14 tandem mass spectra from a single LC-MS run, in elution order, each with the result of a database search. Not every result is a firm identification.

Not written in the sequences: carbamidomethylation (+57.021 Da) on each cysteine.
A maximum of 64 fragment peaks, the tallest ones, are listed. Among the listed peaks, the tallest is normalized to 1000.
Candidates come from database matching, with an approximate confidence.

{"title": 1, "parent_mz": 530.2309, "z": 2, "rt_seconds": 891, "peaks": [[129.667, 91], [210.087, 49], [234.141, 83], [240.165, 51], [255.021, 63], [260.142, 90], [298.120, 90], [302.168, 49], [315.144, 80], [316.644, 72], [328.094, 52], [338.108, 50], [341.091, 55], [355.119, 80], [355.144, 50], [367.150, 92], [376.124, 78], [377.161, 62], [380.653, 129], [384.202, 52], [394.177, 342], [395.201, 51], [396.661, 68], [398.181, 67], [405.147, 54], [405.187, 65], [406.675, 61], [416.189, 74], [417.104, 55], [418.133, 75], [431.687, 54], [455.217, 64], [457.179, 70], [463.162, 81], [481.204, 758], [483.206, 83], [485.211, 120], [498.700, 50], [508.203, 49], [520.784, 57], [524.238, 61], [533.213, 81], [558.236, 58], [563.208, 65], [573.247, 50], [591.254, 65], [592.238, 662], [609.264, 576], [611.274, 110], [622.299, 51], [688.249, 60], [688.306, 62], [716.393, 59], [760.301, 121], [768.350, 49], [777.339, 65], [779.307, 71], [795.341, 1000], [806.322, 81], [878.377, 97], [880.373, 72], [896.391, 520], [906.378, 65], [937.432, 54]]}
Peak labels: 234.14 = y2, 394.18 = y3, 481.20 = y4, 609.26 = y5, 795.34 = y6, 398.18 = y6²⁺, 896.39 = y7, 591.25 = y5-H2O, 592.24 = y5-NH3, 777.34 = y6-H2O, 878.38 = y7-H2O, 315.14 = WQ internal, 416.19 = TWQ internal, 463.16 = QSCS internal
Proposed sequence: YTWQSCSK
Estimated confidence: high, 99%
Mods: only the fixed ones
Calculated mass: 1058.4491 Da
Mass error: -1.8 ppm
Bond coverage: 6 of 7
Order not shown by the fragments: S7-K8

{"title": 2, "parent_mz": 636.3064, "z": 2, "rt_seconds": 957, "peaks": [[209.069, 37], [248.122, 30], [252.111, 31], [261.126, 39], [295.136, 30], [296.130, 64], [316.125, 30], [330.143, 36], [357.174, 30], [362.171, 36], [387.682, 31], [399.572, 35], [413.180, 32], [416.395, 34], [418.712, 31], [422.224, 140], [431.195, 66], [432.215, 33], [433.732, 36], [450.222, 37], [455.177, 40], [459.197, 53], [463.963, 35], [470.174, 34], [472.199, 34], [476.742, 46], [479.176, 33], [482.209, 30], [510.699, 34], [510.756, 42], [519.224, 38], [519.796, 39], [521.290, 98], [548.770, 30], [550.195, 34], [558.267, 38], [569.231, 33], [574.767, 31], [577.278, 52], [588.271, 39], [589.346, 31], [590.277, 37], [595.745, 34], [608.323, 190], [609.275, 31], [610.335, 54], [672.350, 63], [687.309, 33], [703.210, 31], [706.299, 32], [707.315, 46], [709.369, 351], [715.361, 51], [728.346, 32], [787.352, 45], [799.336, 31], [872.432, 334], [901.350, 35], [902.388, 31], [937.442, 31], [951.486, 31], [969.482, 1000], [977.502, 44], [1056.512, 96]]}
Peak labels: 422.22 = y4, 521.29 = y5, 608.32 = y6, 709.37 = y7, 872.43 = y8, 969.48 = y9, 1056.51 = y10, 362.17 = PYT internal
Proposed sequence: GASSPYTSVSSTK
Estimated confidence: high, 99%
Mods: none
Calculated mass: 1270.6041 Da
Mass error: -4.6 ppm
Bond coverage: 7 of 12
Order not shown by the fragments: G1-S3, S10-K13

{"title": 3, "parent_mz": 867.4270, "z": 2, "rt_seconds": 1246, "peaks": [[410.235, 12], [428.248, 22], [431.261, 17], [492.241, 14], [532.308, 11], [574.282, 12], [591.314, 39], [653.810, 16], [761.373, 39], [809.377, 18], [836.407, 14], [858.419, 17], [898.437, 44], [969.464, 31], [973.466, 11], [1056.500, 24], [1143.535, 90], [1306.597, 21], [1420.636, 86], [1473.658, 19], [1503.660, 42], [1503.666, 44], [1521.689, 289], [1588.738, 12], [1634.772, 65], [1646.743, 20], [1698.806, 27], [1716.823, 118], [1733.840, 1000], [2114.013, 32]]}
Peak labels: 431.26 = y4, 532.31 = y5, 761.37 = y7, 898.44 = y8, 969.46 = y9, 1056.50 = y10, 1143.54 = y11, 1306.60 = y12, 653.81 = y12²⁺, 1420.64 = y13, 1521.69 = y14, 1634.77 = y15, 428.25 = b4, 591.31 = b5, 836.41 = b8, 973.47 = b9, 1503.67 = y14-H2O, 809.38 = y15-NH3²⁺, 410.24 = b4-H2O, 574.28 = b5-NH3, 858.42 = p-H2O²⁺, 1733.84 = p, 492.24 = ITNY internal
Proposed sequence: VITNYSSAHDNTGNLK
Estimated confidence: high, 99%
Mods: none
Calculated mass: 1732.8380 Da
Mass error: +0.8 ppm
Bond coverage: 11 of 15
Order not shown by the fragments: D10-N11, G13-K16

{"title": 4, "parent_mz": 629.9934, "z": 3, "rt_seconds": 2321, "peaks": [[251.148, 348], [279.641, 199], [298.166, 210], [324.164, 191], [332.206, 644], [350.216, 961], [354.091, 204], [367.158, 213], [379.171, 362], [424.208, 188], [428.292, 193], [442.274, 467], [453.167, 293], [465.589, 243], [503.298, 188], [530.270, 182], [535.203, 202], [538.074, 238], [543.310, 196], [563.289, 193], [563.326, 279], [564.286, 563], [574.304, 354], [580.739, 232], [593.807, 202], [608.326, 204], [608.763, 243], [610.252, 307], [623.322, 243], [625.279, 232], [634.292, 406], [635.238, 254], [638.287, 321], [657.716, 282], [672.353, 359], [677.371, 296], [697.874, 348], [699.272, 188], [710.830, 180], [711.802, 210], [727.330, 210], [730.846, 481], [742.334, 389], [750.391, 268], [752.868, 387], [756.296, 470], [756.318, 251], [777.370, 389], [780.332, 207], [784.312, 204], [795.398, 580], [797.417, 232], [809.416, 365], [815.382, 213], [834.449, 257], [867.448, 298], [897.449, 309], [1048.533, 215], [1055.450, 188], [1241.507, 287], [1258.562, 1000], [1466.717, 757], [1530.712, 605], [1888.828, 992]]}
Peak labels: 543.31 = y5, 795.40 = y7, 251.15 = b2, 350.22 = b3, 563.33 = b5, 677.37 = b6, 730.85 = b13²⁺, 1048.53 = y10-CH4SO, 867.45 = y16-NH3²⁺, 332.21 = b3-H2O
Proposed sequence: HLVVNNVAM[Oxidation]VHDDAPLK
Estimated confidence: fairly high, 90%
Mods: oxidation on M9
Calculated mass: 1886.9673 Da
Mass error: -4.7 ppm
Bond coverage: 7 of 16
Order not shown by the fragments: H1-L2, V4-N5, V7-V10, H11-D12, A14-K17

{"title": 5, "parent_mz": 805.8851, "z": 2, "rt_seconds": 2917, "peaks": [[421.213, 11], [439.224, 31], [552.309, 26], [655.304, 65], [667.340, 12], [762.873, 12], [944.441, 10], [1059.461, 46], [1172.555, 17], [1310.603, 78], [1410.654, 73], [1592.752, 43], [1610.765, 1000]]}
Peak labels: 944.44 = y8, 1059.46 = y9, 655.30 = y11²⁺, 1410.65 = y12, 439.22 = b4, 552.31 = b5, 667.34 = b6, 1172.56 = b11, 421.21 = b4-H2O, 1610.77 = p
Proposed sequence: SLTHLDGTEFAEYK
Estimated confidence: fairly high, 90%
Mods: none
Calculated mass: 1609.7624 Da
Mass error: -4.2 ppm
Bond coverage: 6 of 13
Order not shown by the fragments: S1-L2, G7-A11, E12-K14

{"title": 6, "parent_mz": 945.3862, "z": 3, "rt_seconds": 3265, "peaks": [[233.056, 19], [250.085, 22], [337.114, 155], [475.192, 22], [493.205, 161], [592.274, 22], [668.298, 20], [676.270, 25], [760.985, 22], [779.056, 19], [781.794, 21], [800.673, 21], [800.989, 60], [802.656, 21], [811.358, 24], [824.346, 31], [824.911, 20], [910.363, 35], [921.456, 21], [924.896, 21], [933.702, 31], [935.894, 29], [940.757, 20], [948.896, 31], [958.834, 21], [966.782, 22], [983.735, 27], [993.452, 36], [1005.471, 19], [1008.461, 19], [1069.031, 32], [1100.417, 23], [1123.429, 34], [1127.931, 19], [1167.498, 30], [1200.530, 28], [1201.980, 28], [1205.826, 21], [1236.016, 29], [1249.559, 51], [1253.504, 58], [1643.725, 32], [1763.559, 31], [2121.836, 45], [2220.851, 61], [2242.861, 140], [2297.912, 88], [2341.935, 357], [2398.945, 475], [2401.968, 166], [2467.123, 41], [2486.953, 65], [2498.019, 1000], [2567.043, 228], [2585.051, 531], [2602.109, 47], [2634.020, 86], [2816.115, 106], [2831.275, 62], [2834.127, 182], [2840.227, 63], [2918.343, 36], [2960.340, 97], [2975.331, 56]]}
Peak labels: 250.09 = y2, 337.11 = y3, 493.21 = y5, 592.27 = y6, 781.79 = y14²⁺, 2486.95 = y23, 2634.02 = y24, 2242.86 = b20, 2341.94 = b21, 2398.95 = b22, 2498.02 = b23, 2585.05 = b24, 475.19 = y5-H2O, 2567.04 = b24-H2O, 2834.13 = p
Proposed sequence: SIFDCPHAGMGVNNCNHSEDVGVSCA
Estimated confidence: fairly high, 90%
Mods: only the fixed ones
Calculated mass: 2833.1313 Da
Mass error: +1.9 ppm
Bond coverage: 8 of 25
Order not shown by the fragments: S1-I2, D4-V12, N13-D20, C25-A26

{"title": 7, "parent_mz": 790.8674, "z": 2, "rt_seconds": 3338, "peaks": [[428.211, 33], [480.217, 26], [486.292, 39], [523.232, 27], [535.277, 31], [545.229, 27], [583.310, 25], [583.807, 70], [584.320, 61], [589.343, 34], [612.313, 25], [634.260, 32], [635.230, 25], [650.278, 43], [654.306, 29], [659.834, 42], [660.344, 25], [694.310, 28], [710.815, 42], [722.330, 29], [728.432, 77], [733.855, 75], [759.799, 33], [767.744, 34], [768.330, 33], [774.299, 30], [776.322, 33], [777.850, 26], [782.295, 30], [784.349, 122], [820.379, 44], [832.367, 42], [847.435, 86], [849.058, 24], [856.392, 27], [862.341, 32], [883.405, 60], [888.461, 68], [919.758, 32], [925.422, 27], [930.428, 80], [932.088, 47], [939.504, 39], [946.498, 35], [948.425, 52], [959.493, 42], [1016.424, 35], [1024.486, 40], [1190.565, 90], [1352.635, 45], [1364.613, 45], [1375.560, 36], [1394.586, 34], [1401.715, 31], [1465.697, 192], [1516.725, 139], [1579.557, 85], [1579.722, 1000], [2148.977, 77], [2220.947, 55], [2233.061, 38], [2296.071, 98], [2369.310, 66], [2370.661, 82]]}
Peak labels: 589.34 = y5, 847.44 = y7, 946.50 = y8, 1190.57 = y10, 659.83 = y11²⁺, 1465.70 = y12, 635.23 = b5
Proposed sequence: DM[Oxidation]KDEVEEMVLAR
Estimated confidence: fairly high, 90%
Mods: oxidation on M2
Calculated mass: 1579.7222 Da
Mass error: -1.2 ppm
Bond coverage: 6 of 12
Order not shown by the fragments: D4-E5, M9-R13

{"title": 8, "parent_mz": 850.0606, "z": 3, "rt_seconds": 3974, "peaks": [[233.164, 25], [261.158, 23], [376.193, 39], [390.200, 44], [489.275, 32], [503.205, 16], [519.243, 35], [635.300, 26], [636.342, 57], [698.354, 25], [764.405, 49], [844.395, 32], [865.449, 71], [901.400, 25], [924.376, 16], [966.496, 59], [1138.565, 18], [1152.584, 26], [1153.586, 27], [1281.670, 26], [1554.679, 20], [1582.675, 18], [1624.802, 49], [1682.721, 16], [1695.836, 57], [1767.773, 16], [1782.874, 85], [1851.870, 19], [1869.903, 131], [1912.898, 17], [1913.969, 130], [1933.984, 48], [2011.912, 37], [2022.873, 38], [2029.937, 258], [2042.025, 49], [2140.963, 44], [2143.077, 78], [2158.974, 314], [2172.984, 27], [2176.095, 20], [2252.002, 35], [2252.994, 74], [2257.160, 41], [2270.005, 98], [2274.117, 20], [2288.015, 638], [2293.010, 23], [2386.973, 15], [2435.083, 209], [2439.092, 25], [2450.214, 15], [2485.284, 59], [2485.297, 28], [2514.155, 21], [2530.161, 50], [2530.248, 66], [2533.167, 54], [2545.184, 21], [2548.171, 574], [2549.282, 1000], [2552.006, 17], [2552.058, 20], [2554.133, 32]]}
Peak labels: 376.19 = y4, 489.28 = y5, 636.34 = y6, 764.41 = y7, 865.45 = y8, 966.50 = y9, 1152.58 = y10, 698.35 = y12²⁺, 1624.80 = y14, 1695.84 = y15, 1782.87 = y16, 1869.90 = y17, 2029.94 = y18, 2158.97 = y19, 2288.02 = y20, 2435.08 = y21, 261.16 = b2, 390.20 = b3, 519.24 = b4, 924.38 = b8, 1582.68 = b13, 2172.98 = b18, 2011.91 = y18-H2O, 2140.96 = y19-H2O, 2270.01 = b20-NH3, 233.16 = a2, 1554.68 = a13, 844.40 = p-NH3³⁺, 2548.17 = p, 1153.59 = y10 isotope
Proposed sequence: LFEECSSATQDKWTTQFIGGSR
Estimated confidence: high, 99%
Mods: only the fixed ones
Calculated mass: 2547.1700 Da
Mass error: -3.9 ppm
Bond coverage: 16 of 21
Order not shown by the fragments: T9-Q10, D11-K12, G19-R22

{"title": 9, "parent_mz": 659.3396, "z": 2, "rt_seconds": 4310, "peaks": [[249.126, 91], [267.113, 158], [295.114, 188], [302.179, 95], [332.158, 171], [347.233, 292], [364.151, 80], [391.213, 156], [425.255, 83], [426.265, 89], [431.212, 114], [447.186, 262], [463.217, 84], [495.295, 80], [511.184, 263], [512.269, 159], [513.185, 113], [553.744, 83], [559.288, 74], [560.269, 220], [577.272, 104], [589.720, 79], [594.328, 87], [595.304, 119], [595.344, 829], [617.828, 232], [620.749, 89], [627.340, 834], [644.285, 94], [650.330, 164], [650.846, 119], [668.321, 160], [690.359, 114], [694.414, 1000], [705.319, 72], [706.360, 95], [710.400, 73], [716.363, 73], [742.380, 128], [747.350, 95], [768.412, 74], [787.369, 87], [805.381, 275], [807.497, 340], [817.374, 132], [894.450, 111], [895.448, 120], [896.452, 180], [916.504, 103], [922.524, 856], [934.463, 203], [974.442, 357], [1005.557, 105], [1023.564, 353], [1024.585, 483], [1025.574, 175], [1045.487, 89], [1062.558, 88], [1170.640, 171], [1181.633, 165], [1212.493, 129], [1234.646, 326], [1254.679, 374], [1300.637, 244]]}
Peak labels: 347.23 = y3, 595.34 = y5, 694.41 = y6, 807.50 = y7, 922.52 = y8, 1023.56 = y9, 1170.64 = y10, 295.11 = b2, 511.18 = b4, 1005.56 = y9-H2O, 332.16 = b3-CH4SO, 447.19 = b4-CH4SO, 560.27 = b5-CH4SO, 267.11 = a2, 627.34 = p-CH4SO²⁺, 650.33 = p-H2O²⁺, 364.15 = FTD internal
Proposed sequence: M[Oxidation]FTDIVTFTVK
Estimated confidence: high, 99%
Mods: oxidation on M1
Calculated mass: 1316.6686 Da
Mass error: -3.0 ppm
Bond coverage: 7 of 10
Order not shown by the fragments: T7-F8, T9-K11

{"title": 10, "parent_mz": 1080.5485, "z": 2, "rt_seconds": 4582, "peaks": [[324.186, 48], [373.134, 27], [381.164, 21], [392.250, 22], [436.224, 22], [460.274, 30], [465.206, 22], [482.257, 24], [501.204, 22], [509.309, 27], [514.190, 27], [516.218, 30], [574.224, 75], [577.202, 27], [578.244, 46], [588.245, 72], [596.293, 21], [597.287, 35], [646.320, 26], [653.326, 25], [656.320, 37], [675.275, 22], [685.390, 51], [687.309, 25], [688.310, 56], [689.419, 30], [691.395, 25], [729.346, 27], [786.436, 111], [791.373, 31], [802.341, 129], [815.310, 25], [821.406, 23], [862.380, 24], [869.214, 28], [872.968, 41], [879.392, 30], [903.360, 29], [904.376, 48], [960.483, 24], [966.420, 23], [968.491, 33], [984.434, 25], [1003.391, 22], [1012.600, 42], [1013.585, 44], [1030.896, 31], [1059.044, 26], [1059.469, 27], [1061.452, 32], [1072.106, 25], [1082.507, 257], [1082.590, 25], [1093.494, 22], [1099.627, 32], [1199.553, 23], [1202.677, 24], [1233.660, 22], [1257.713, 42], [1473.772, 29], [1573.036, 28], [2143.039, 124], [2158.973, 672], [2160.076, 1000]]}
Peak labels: 460.27 = y4, 685.39 = y7, 786.44 = y8, 1012.60 = y10, 1099.63 = y11, 1257.71 = y13, 1473.77 = y15, 588.25 = b6, 687.31 = b7, 802.34 = b8, 1061.45 = b11, 1082.59 = y11-NH3, 2160.08 = p
Proposed sequence: GGCEAIVDTGTSLITGPAAEIK
Estimated confidence: fairly high, 90%
Mods: only the fixed ones
Calculated mass: 2159.0780 Da
Mass error: +2.1 ppm
Bond coverage: 9 of 21
Order not shown by the fragments: G1-I6, G10-T11, G16-A18, A19-K22

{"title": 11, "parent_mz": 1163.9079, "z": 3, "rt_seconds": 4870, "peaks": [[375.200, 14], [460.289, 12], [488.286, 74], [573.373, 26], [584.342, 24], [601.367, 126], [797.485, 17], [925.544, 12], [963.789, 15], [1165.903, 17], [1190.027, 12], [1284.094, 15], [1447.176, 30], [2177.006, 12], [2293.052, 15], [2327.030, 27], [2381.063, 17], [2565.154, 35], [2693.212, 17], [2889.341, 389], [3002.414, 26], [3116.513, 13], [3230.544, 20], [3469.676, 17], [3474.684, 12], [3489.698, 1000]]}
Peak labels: 2177.01 = y17, 1190.03 = y19²⁺, 2565.15 = y21, 2693.21 = y22, 2889.34 = y24, 3002.41 = y25, 375.20 = b3, 488.29 = b4, 601.37 = b5, 797.49 = b7, 925.54 = b8, 584.34 = b5-NH3, 460.29 = a4, 573.37 = a5, 3489.70 = p
Proposed sequence: IFNLLPVQSVSDYPYSVEDEQECLHVRPR
Estimated confidence: fairly high, 90%
Mods: only the fixed ones
Calculated mass: 3488.7035 Da
Mass error: -0.5 ppm
Bond coverage: 7 of 28
Order not shown by the fragments: I1-N3, P6-V7, S9-V10, S11-D12, Y13-R29

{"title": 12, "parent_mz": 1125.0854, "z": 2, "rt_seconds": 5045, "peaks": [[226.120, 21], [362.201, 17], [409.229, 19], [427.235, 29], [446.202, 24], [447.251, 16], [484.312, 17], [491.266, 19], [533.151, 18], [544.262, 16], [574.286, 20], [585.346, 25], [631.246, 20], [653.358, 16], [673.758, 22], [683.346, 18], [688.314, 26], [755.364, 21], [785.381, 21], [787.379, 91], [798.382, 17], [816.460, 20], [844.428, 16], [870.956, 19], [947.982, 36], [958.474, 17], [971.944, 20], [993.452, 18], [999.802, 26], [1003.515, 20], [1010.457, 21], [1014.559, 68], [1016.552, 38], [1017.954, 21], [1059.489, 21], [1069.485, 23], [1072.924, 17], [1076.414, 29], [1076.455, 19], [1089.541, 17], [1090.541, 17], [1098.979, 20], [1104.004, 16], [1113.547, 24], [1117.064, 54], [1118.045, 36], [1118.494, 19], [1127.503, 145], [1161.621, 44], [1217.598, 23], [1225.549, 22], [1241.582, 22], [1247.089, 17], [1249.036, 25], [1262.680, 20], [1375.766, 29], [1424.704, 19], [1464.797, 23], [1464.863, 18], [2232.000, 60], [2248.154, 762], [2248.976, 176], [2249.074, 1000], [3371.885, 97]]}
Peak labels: 362.20 = y4, 816.46 = y8, 1014.56 = y10, 1161.62 = y11, 1262.68 = y12, 1375.77 = y13, 1003.52 = y19²⁺, 688.31 = b7, 787.38 = b8, 585.35 = y6-H2O, 226.12 = b3-H2O, 1217.60 = b12-H2O
Proposed sequence: GSVLSEDVSLTFPTNVIQGSAK
Estimated confidence: fairly high, 90%
Mods: none
Calculated mass: 2248.1587 Da
Mass error: -1.1 ppm
Bond coverage: 9 of 21
Order not shown by the fragments: G1-V3, L4-D7, P13-T14, N15-Q18, G19-K22

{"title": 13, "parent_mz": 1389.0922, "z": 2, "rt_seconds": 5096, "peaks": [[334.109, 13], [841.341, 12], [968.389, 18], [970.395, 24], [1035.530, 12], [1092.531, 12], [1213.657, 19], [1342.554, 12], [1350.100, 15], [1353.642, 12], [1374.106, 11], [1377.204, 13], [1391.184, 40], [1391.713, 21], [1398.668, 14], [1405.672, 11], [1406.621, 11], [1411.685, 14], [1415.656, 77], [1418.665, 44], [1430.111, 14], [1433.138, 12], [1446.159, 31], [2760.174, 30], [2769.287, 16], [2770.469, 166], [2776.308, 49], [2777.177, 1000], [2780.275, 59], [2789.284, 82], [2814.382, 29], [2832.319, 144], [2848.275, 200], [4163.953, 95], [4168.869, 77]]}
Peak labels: 841.34 = y7, 1342.55 = y11, 968.39 = b9, 2777.18 = p
Proposed sequence: SAAGFTCLCPEGALPMSWGSCENFK
Estimated confidence: low, 60%

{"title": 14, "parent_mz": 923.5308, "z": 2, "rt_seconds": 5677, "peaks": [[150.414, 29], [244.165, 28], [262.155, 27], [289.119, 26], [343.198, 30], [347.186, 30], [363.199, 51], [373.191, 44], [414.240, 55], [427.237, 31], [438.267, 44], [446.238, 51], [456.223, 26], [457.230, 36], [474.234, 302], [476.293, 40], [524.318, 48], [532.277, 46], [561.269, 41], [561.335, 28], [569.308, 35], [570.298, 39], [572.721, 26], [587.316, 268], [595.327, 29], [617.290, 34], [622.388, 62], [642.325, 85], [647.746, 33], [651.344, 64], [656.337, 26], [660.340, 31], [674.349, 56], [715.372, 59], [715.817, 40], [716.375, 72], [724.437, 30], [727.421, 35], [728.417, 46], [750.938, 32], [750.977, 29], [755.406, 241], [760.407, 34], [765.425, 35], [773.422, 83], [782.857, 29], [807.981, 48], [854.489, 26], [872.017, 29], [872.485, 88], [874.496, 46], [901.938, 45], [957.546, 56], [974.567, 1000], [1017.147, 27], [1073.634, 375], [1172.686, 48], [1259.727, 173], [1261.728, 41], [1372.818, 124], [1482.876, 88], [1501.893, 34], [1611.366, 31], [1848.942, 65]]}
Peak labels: 651.34 = y5, 974.57 = y8, 1073.63 = y9, 1172.69 = y10, 1259.73 = y11, 1372.82 = y12, 750.94 = y13²⁺, 474.23 = b4, 587.32 = b5, 674.35 = b6, 773.42 = b7, 872.49 = b8, 957.55 = y8-NH3, 1482.88 = y13-H2O, 456.22 = b4-H2O, 569.31 = b5-H2O, 570.30 = b5-NH3, 656.34 = b6-H2O, 755.41 = b7-H2O, 854.49 = b8-H2O, 446.24 = a4, 438.27 = PLIN internal, 715.37 = PLINNY internal
Proposed sequence: TMLQISVVPLINNYIK
Estimated confidence: fairly high, 90%
Mods: none
Calculated mass: 1845.0434 Da
Mass error: +2.0 ppm
Bond coverage: 7 of 15
Order not shown by the fragments: T1-L3, P9-I11, N12-K16

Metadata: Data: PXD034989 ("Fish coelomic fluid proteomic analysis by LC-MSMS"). Digestion was done with trypsin. Instrument | timsTOF Pro.